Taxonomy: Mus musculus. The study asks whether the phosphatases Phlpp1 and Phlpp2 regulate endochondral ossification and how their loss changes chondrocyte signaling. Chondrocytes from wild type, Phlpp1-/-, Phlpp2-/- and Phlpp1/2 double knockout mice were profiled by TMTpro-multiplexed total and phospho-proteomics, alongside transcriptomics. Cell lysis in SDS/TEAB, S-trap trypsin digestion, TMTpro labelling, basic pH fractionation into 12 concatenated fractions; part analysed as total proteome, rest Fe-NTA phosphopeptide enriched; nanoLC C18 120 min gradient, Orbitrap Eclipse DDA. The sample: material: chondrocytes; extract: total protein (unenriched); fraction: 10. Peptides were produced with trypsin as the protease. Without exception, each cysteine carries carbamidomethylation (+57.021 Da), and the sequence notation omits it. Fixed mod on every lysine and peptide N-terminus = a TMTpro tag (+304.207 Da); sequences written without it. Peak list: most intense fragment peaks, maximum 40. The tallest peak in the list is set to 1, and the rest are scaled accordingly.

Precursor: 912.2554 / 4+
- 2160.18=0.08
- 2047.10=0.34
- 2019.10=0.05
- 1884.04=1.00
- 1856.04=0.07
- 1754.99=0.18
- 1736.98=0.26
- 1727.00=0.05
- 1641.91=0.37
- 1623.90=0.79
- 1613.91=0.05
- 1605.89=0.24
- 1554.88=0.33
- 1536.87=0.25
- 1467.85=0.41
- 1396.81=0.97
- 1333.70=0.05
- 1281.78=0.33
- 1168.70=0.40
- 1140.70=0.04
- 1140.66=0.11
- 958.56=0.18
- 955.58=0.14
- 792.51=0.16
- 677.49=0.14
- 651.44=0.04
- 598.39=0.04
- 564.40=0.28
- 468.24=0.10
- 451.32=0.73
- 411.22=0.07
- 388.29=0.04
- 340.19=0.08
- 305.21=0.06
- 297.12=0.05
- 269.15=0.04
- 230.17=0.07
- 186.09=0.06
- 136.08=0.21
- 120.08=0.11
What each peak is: {"1884.04": "b15", "1396.81": "b10", "1623.90": "b13-H2O", "451.32": "y1", "1467.85": "b11", "1168.70": "b8", "1641.91": "b13", "2047.10": "b16", "1554.88": "b12", "1281.78": "b9", "564.40": "y2", "1736.98": "b14-H2O", "1536.87": "b12-H2O", "136.08": "immonium Y", "958.56": "b6", "1754.99": "b14", "792.51": "y4", "955.58": "y5", "677.49": "y3", "1140.66": "y7", "120.08": "immonium F", "2160.18": "b17", "1856.04": "a15", "186.09": "int(QG)", "305.21": "whole tag", "2019.10": "a16", "1727.00": "a14", "1613.91": "a13", "1140.70": "a8"}
Possible sequences:
#1 RVPEATPLLDASSLEYLFAQGQYDLIK 0.99
Mods: only the fixed ones | Chemical formula: C155[13C]14H267N35[15N]4O49 | Precursor mass error: -0.7 ppm | Explained intensity: 91% | Bonds covered: 17 of 26 | Measured neutral mass: 3644.992 Da | Order not shown by the fragments: R1-T6, P7-L8, F18-Q20, G21-Q22